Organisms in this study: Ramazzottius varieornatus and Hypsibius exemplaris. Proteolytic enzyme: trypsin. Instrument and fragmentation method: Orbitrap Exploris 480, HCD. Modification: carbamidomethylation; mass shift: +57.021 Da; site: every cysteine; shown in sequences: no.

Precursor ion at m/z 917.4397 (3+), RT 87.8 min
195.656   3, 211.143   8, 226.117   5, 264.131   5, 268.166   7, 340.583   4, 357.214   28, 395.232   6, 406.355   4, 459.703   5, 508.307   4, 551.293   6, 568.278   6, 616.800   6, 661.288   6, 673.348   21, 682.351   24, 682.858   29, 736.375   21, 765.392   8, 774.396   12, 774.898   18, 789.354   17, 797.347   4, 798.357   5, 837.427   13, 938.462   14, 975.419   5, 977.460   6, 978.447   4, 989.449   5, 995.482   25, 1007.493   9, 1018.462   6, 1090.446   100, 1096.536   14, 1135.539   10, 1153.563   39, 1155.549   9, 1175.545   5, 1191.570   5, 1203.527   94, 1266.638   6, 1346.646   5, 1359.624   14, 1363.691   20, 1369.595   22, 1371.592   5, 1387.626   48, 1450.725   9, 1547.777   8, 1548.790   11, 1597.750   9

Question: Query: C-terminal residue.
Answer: Residue: leucine or isoleucine (L/I).

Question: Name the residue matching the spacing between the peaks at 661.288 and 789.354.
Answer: That is a gap of 128.066, so it matches glutamine (Q) (residue mass 128.059).

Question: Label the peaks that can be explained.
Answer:
mz,ion
357.214,y3 +PQL
551.293,y5 +GH
736.375,y7 +GQ
837.427,y8 +T
938.462,y9 +T
995.482,y10 +G
1096.536,y11 +T
1153.563,y12 +G
1266.638,y13 +L
1363.691,y14 +P
682.351,y14++
1450.725,y15 +S
1547.777,y16 +P
774.396,y16++
661.288,b5
789.354,b6 +Q
459.703,b7++ +E
975.419,b8 +G
1090.446,b9 +D
1203.527,b10 +L
1387.626,b12 +PS
1597.750,b14 +PL
978.447,y10-NH3
1135.539,y12-H2O
568.278,y12-H2O++
1346.646,y14-NH3
673.348,y14-H2O++
765.392,y16-H2O++
1369.595,b12-H2O
1359.624,a12
211.143,internal LP
226.117,internal PQ
268.166,internal PLG
395.232,internal LPSP
682.858,y14++ M+1
774.898,y16++ M+1
1548.790,y16 M+1

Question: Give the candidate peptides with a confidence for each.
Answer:
  (pyro)-QRETYQEGDLPSPLGTGTTGQGHPQL [99%]

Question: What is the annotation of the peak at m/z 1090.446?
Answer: At m/z 1090.446: b9, corresponding to the first 9 residues (QRETYQEGD), charge 1+.